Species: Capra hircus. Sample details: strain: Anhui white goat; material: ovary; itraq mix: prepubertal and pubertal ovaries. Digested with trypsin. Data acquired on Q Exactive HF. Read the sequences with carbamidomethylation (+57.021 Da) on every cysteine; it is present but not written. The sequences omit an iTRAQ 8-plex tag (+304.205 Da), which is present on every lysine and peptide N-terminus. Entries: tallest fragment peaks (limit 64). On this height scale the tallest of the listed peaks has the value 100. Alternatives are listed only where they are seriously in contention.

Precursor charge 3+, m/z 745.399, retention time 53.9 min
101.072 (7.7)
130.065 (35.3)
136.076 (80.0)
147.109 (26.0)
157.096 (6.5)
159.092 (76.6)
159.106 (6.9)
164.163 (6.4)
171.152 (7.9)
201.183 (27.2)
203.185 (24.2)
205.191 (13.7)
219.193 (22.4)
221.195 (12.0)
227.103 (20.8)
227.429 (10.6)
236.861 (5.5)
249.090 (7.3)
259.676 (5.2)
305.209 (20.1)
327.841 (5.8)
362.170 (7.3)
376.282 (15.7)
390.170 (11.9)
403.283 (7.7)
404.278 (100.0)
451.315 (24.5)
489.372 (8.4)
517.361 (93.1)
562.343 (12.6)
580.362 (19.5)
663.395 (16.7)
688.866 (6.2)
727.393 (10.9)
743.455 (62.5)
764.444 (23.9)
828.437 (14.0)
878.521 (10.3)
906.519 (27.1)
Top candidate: VLPEYLSNWTM[+15.9949]EK 99%
Intensity explained: 72%
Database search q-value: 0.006
Neutral mass: 2233.175 Da
Order not fixed by the main ion series: P3-E4, L6-W9
Peak labels: b1 404.278; b2 517.361; imm(Y) 136.076; imm(W) 159.092; b4 743.455; b5 906.519; y1 451.315; y4-CH4SO 764.444; int(PE) 227.103; tag ion 305.209; y2 580.362; y3-CH4SO 663.395; a1 376.282; y4 828.437; y2-H2O 562.343; y3 727.393; a5 878.521; a2 489.372; int(TM[+15.9949]) 249.090